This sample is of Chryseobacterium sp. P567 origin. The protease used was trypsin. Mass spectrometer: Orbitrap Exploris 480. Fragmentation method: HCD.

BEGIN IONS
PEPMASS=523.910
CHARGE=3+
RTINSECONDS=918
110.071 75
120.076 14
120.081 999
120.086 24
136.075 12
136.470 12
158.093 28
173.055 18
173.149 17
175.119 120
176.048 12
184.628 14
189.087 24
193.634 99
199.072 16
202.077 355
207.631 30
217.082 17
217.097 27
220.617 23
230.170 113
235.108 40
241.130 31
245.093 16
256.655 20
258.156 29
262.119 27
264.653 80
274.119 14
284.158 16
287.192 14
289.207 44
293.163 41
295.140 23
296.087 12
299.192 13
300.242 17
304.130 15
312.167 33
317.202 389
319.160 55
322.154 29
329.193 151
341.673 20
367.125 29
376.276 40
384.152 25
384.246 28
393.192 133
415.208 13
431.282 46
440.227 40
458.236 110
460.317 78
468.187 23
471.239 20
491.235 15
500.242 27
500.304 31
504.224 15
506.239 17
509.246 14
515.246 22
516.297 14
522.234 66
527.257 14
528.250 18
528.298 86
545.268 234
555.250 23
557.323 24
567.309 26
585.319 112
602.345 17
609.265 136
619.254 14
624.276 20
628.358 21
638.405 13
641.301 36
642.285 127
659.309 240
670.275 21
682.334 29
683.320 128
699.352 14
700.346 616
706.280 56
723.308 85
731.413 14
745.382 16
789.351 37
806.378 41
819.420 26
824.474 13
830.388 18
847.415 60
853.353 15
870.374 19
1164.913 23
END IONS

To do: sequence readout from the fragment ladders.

Precursor at m/z 523.910 and 3+, hence neutral mass 1568.708 Da.

y series, read from the C-terminus, beginning at water plus a proton (19.018):
y1 175.119: +156.101 = R
y2 322.154: +147.035 = M(+15.99)
y3 393.192: +71.038 = A
y4 522.234: +129.042 = E
y5 609.265: +87.031 = S
y6 723.308: +114.043 = N
y7 870.374: +147.066 = F
Difference between MH+ and the last y ion: 699.34 = a stretch that the mass alone does not identify

b series read N-terminus first; origin at a proton (1.007):
b1 317.202: +316.195 = S with the terminal +229.16
b3 528.298: +211.096 = a gap, perhaps N + P
b4 585.319: +57.021 = G
b5 700.346: +115.027 = D
b6 847.415: +147.069 = F

The steps fix [TMT6plex]-S(211.096 Da)GDFNSEAM[Oxidation]R, where a mass stands for residues that they leave open.

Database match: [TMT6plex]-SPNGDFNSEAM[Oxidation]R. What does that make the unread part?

PN weighs 211.096, for the gap of 211.096.
Whole peptide: calculated 1568.709 Da, measured 1568.708.

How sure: 99%
Ion assignments: {"175.119": "y1", "322.154": "y2", "393.192": "y3", "522.234": "y4", "609.265": "y5", "723.308": "y6", "870.374": "y7", "317.202": "b1", "528.298": "b3", "585.319": "b4", "700.346": "b5", "847.415": "b6", "158.093": "y1-NH3", "258.156": "y2-CH4SO", "329.193": "y3-CH4SO", "458.236": "y4-CH4SO", "504.224": "y4-H2O", "545.268": "y5-CH4SO", "659.309": "y6-CH4SO", "706.280": "y6-NH3", "806.378": "y7-CH4SO", "853.353": "y7-NH3", "567.309": "b4-H2O", "682.334": "b5-H2O", "683.320": "b5-NH3", "830.388": "b6-NH3", "289.207": "a1", "500.304": "a3", "557.323": "a4", "819.420": "a6", "173.055": "GD internal", "189.087": "SE-CO internal", "199.072": "SE-H2O internal", "217.082": "SE internal", "262.119": "FN internal", "384.152": "PNGD internal", "120.081": "imm(F)", "230.170": "tag ion"}